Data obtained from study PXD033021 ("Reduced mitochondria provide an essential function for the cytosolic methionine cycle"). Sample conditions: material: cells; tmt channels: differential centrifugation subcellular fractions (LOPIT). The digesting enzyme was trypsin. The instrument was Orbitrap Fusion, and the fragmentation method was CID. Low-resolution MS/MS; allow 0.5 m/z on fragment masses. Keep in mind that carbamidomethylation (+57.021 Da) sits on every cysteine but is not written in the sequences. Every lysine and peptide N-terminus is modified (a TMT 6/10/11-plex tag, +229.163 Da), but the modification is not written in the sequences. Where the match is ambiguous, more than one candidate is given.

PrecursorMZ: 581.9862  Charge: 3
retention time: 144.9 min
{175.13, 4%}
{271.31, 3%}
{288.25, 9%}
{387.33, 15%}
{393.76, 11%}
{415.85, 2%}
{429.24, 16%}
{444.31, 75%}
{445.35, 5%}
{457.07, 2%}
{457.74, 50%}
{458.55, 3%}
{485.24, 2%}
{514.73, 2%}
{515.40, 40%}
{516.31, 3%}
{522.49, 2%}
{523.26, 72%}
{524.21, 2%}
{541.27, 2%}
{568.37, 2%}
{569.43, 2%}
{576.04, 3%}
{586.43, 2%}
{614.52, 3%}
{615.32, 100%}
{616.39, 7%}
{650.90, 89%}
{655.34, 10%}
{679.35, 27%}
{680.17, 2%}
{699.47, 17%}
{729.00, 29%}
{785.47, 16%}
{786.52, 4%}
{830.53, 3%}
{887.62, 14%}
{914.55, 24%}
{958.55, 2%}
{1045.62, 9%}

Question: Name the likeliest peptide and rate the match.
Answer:
1. DPVNMAGMLAAGVLR - secure, 99%

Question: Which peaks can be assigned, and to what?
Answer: y1 175.13 | y2 288.25 | y3 387.33 | b5^2 393.76 | y8^2 415.85 | b6^2 429.24 | y4 444.31 | y4 M+1 445.35 | b7^2 457.74 | y5 515.40 | y5 M+1 516.31 | b8^2 523.26 | b3 541.27 | y6-H2O 568.37 | p-H2O^3 576.04 | y6 586.43 | b10^2 615.32 | b11^2 650.90 | b4 655.34 | b12^2 679.35 | y7 699.47 | b13^2 729.00 | b14^2 785.47 | y8 830.53 | y9 887.62 | b7 914.55 | y10 958.55 | b8 1045.62

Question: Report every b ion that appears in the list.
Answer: b3, b4, b5, b6, b7, b8, b10, b11, b12, b13 and b14.

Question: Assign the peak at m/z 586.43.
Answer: The peak at m/z 586.43 is y6: the last 6 residues (AAGVLR), charge 1+.

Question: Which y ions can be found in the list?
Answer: y1, y2, y3, y4, y5, y6, y7, y8, y9 and y10.